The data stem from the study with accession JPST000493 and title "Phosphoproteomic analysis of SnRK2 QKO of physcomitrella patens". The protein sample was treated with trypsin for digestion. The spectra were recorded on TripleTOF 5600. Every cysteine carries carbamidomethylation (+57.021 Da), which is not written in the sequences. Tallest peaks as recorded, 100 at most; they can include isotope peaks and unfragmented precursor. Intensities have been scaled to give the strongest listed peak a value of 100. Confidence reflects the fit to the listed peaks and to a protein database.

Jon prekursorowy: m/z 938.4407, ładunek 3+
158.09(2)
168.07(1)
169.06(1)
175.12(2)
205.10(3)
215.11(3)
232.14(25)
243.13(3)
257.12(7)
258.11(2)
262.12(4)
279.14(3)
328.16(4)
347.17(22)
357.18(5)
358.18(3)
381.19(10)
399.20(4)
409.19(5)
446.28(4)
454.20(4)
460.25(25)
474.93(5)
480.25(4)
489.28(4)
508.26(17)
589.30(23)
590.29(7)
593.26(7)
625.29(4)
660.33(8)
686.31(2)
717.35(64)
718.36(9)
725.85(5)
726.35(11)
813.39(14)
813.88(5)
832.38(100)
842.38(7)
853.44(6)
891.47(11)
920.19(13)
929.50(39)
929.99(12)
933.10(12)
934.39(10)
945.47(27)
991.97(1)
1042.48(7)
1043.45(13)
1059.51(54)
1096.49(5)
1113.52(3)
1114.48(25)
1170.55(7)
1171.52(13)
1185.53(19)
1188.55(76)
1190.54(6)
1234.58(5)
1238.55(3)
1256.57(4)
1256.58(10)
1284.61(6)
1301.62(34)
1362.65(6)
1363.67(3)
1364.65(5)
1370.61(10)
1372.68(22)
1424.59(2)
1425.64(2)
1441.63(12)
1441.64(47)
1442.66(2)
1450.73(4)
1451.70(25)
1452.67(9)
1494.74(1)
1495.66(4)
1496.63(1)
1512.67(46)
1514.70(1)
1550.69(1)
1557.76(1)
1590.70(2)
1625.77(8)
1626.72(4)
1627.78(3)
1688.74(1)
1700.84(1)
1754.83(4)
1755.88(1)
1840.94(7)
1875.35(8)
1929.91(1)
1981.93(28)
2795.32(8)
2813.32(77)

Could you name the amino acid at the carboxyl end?
The residue is arginine (R).

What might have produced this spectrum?
GFGFVTM[+15.9949]ESAAAANAAIENLDGAELDGR (almost certain)

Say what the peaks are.
| m/z | ion |
|---|---|
| 158.09 | y1-NH3 |
| 175.12 | y1 |
| 205.10 | b2 |
| 215.11 | y2-NH3 |
| 232.14 | y2 |
| 257.12 | AAN internal |
| 258.11 | GAE internal |
| 262.12 | b3 |
| 328.16 | AAAN internal |
| 347.17 | y3 |
| 357.18 | IEN internal |
| 409.19 | b4 |
| 460.25 | y4 |
| 508.26 | b5 |
| 589.30 | y5 |
| 660.33 | y6 |
| 717.35 | y7 |
| 718.36 | y7 isotope |
| 832.38 | y8 |
| 945.47 | y9 |
| 1042.48 | y10-NH3 |
| 1043.45 | b10 |
| 1059.51 | y10 |
| 1096.49 | b11-H2O |
| 1114.48 | b11 |
| 1170.55 | y11-H2O |
| 1171.52 | y11-NH3 |
| 1185.53 | b12 |
| 1188.55 | y11 |
| 1238.55 | b13-H2O |
| 1256.57 | b13 |
| 1284.61 | y12-NH3 |
| 1301.62 | y12 |
| 1370.61 | b14 |
| 1372.68 | y13 |
| 1441.64 | b15 |
| 1442.66 | b15 isotope |
| 1495.66 | b16-NH3 |
| 1512.67 | b16 |
| 1557.76 | y15 |
| 1625.77 | b17 |
| 1754.83 | b18 |
| 1981.93 | b20 |
| 2813.32 | precursor |

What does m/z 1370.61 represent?
m/z 1370.61 is labelled b14, which refers to the first 14 residues (GFGFVTMESAAAAN), charge 1+.

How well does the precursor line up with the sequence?
Expected m/z 938.4397; deviation +1.0 ppm.

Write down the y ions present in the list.
y1, y2, y3, y4, y5, y6, y7, y8, y9, y10, y11, y12, y13 and y15.